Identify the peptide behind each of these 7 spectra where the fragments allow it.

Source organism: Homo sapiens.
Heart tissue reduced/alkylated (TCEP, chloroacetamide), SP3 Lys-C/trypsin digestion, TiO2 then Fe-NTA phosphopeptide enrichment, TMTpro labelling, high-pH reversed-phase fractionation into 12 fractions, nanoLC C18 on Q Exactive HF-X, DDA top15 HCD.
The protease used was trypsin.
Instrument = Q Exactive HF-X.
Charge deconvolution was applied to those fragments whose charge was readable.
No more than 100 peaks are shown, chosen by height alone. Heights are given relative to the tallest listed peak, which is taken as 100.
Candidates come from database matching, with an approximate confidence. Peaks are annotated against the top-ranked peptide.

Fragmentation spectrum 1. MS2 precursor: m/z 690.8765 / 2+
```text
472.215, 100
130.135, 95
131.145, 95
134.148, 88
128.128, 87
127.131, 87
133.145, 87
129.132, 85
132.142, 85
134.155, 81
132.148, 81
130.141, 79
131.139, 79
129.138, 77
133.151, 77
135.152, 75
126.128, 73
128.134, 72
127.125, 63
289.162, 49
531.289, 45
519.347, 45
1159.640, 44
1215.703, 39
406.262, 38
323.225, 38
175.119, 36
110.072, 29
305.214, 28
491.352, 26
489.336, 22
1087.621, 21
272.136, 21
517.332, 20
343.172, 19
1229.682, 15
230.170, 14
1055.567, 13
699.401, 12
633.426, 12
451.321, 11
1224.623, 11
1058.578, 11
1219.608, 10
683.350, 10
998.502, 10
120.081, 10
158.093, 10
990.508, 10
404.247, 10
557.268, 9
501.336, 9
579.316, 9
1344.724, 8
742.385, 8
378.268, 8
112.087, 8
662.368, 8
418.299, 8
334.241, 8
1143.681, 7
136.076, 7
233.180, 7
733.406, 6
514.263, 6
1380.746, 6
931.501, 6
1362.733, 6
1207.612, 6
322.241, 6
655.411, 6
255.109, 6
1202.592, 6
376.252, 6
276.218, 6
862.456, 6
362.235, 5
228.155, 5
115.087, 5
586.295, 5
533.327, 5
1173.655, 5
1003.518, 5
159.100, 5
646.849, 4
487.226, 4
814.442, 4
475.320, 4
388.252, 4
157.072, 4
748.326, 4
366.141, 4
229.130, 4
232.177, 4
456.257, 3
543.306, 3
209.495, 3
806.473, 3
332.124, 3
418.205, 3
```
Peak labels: none
Candidate: unidentified

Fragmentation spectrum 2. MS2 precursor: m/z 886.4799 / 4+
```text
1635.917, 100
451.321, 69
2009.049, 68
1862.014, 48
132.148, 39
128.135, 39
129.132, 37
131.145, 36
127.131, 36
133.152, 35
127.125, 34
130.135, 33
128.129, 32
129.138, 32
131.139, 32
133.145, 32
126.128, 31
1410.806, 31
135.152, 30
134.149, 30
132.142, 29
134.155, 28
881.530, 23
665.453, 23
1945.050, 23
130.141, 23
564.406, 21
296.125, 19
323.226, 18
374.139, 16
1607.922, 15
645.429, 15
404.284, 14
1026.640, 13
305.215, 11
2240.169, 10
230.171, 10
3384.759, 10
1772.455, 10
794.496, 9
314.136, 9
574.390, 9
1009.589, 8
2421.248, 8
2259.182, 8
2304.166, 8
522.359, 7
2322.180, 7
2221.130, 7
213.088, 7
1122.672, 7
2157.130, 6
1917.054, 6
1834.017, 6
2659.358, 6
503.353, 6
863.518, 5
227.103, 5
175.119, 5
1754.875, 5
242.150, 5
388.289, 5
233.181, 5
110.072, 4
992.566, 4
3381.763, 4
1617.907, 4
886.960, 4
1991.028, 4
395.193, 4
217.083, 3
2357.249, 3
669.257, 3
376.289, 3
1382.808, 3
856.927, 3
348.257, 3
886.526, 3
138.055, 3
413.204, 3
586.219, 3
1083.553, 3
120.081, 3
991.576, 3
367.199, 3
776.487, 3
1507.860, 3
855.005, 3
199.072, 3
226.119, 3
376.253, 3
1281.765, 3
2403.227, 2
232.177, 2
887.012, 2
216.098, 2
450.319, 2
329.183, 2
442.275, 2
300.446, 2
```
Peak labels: 126.128: reporter; 127.125: reporter; 127.131: reporter; 128.129: reporter; 128.135: reporter; 129.132: reporter; 129.138: reporter; 130.135: reporter; 130.141: reporter; 131.139: reporter; 131.145: reporter; 132.142: reporter; 132.148: reporter; 133.145: reporter; 133.152: reporter; 134.149: reporter; 134.155: reporter; 135.152: reporter; 199.072: internal DT-H2O; 213.088: internal PD; 216.098: internal QS; 217.083: internal DT; 226.119: internal PQ; 227.103: internal EP; 242.150: internal LQ; 296.125: internal PDT-H2O; 305.215: tag ion; 314.136: internal PDT; 329.183: internal LQS; 374.139: internal PEM[Oxidation]; 376.289: a1; 404.284: b1; 413.204: internal PDTV; 451.321: y1; 503.353: b2; 564.406: y2; 574.390: b3; 586.219: internal PEM[Oxidation]PD; 645.429: b4; 665.453: y3; 776.487: y4-H2O; 794.496: y4; 863.518: y5-H2O; 881.530: y5; 991.576: y6-H2O; 992.566: y6-NH3; 1009.589: y6; 1026.640: b7; 1122.672: y7; 1281.765: b10; 1382.808: a11; 1410.806: b11; 1507.860: b12; 1607.922: a13; 1617.907: b13-H2O; 1635.917: b13; 1834.017: a15; 1862.014: b15; 1945.050: b16-CH4SO; 1991.028: b16-H2O; 2009.049: b16; 2157.130: b18-CH4SO; 2221.130: b18; 2304.166: b19-H2O; 2322.180: b19; 2357.249: b20-CH4SO; 2403.227: b20-H2O; 2421.248: b20
Candidate: [TMTpro]-VVAAPQRPGTEPQPEM[Oxidation]PDTVLQSETLK[TMTpro] [confident, 99%]
Chemical formula: C142[13C]14H258N36[15N]4O50S; Calculated monoisotopic mass: 3541.8947 Da; Mass error: -1.2 ppm; Bond coverage: 20 of 26

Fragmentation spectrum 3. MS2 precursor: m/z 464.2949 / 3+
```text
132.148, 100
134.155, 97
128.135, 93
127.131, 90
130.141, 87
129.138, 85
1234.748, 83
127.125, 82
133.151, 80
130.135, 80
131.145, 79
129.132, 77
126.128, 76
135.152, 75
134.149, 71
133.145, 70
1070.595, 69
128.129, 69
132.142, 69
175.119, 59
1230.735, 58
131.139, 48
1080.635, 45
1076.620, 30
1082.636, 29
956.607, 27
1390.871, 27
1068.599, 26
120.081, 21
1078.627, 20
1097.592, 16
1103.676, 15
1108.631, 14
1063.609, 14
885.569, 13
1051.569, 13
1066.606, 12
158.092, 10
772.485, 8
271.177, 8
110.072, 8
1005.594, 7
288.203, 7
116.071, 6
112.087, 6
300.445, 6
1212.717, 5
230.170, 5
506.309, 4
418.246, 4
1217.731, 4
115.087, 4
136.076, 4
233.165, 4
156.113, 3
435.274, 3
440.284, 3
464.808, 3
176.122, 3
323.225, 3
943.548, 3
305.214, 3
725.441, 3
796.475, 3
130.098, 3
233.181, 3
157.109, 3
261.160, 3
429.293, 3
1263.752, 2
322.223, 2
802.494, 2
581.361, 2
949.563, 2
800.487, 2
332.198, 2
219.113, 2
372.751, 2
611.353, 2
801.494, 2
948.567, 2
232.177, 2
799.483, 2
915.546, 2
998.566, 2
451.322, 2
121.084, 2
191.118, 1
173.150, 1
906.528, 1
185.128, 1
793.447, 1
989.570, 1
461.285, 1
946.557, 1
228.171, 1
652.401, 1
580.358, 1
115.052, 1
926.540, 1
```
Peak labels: none
Candidate: no peptide assigned

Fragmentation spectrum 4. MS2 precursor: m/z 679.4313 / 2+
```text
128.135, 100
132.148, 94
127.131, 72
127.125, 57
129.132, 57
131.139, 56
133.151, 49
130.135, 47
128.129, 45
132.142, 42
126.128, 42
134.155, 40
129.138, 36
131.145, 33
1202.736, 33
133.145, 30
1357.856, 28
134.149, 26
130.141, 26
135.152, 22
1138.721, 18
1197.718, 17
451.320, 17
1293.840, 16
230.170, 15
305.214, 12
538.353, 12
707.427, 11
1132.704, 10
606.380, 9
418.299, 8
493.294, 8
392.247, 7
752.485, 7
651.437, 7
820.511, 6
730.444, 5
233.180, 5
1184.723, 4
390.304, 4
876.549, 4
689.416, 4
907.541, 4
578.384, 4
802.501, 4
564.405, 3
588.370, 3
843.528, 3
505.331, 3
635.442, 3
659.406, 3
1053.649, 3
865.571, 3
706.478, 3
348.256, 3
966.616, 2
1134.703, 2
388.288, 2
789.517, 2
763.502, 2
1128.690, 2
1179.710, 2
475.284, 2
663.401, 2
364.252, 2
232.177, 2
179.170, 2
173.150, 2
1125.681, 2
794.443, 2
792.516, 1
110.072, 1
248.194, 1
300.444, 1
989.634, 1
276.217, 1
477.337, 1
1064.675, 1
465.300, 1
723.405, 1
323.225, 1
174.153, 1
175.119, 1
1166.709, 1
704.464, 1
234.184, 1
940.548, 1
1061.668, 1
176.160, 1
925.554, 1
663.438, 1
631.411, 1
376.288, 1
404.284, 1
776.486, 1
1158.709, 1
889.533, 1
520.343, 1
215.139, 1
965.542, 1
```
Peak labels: 126.128: reporter; 127.125: reporter; 127.131: reporter; 128.129: reporter; 128.135: reporter; 129.132: reporter; 129.138: reporter; 130.135: reporter; 130.141: reporter; 131.139: reporter; 131.145: reporter; 132.142: reporter; 132.148: reporter; 133.145: reporter; 133.151: reporter; 134.149: reporter; 134.155: reporter; 135.152: reporter; 305.214: tag ion; 364.252: a1; 392.247: b1; 451.320: y1; 465.300: a2; 475.284: b2-H2O; 493.294: b2; 564.405: y2; 578.384: a3; 588.370: b3-H2O; 606.380: b3; 651.437: y3; 689.416: b4-H2O; 707.427: b4; 752.485: y4; 865.571: y5; 889.533: b6-H2O; 907.541: b6; 966.616: y6; 1357.856: parent
Candidate: [TMTpro]-STITSLK[TMTpro] [tentative, 40%]

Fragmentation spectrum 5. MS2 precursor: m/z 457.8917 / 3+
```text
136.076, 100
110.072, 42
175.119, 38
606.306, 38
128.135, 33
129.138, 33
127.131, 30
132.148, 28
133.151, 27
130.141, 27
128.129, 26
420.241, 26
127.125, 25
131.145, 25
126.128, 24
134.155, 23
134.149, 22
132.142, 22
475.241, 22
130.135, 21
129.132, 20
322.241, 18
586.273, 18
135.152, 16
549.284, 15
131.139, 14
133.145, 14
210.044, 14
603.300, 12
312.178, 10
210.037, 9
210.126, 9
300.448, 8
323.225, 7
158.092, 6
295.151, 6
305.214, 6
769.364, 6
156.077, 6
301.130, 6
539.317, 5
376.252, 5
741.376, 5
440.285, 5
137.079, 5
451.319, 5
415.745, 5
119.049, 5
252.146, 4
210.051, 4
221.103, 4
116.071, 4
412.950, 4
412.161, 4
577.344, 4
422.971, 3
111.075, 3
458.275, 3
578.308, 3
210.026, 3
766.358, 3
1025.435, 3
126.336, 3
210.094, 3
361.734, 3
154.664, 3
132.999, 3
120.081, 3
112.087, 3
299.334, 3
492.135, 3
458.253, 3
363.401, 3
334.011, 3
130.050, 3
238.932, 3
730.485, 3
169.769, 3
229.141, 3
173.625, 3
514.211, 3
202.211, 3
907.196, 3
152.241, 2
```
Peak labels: 110.072: immonium H; 111.075: immonium H isotope; 112.087: immonium R-NH3; 126.128: reporter; 127.125: reporter; 127.131: reporter; 128.129: reporter; 128.135: reporter; 129.132: reporter; 129.138: reporter; 130.135: reporter; 130.141: reporter; 131.139: reporter; 131.145: reporter; 132.142: reporter; 132.148: reporter; 133.145: reporter; 133.151: reporter; 134.149: reporter; 134.155: reporter; 135.152: reporter; 136.076: immonium Y; 137.079: immonium Y isotope; 158.092: y1-NH3; 175.119: y1; 295.151: y2-NH3; 301.130: internal YH; 305.214: tag ion; 312.178: y2; 420.241: b1; 475.241: y3; 549.284: b2; 578.308: a3; 586.273: y4-NH3; 603.300: y4; 606.306: b3; 741.376: a4; 766.358: y5; 769.364: b4
Candidate: [TMTpro]-DEGYQYHR [confident, 98%]
Chemical formula: C54[13C]7H87N15[15N]2O19; Calculated monoisotopic mass: 1370.6540 Da; Mass error: -0.5 ppm; Bond coverage: 7 of 7

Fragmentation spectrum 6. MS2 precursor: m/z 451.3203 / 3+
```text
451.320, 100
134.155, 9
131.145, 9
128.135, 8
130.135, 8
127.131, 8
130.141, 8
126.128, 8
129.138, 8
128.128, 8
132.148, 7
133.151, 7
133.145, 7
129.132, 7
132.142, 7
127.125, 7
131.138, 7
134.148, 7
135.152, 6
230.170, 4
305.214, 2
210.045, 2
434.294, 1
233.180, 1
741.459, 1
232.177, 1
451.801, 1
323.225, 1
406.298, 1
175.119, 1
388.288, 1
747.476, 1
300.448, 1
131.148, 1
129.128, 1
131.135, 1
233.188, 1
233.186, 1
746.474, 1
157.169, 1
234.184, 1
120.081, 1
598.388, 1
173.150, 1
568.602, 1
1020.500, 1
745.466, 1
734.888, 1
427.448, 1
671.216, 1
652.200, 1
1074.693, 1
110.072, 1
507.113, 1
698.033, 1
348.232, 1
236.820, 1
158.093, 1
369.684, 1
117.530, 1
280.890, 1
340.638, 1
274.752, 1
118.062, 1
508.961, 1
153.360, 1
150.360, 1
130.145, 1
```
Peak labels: none
Candidate: no confident match

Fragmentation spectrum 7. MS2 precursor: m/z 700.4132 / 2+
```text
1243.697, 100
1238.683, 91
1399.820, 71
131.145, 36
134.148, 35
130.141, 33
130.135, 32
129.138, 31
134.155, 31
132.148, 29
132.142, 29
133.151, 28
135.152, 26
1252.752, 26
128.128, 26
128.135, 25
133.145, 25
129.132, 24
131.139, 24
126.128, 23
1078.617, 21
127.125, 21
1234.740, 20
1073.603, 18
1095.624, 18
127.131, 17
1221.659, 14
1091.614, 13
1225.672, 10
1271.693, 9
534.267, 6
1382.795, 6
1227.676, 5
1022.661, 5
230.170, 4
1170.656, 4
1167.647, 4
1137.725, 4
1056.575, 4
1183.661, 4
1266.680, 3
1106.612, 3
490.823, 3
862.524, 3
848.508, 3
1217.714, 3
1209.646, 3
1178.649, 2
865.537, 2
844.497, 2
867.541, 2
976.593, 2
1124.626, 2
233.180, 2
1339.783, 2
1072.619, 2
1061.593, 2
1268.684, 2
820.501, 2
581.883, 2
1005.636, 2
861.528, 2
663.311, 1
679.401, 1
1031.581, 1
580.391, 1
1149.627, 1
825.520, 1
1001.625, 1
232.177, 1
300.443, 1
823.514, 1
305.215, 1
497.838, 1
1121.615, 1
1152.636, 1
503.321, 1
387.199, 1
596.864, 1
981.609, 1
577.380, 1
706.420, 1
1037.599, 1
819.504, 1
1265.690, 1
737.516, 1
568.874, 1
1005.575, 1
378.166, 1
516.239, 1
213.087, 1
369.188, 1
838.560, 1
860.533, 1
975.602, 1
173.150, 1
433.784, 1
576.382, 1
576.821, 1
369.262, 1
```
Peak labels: none
Candidate: no reliable match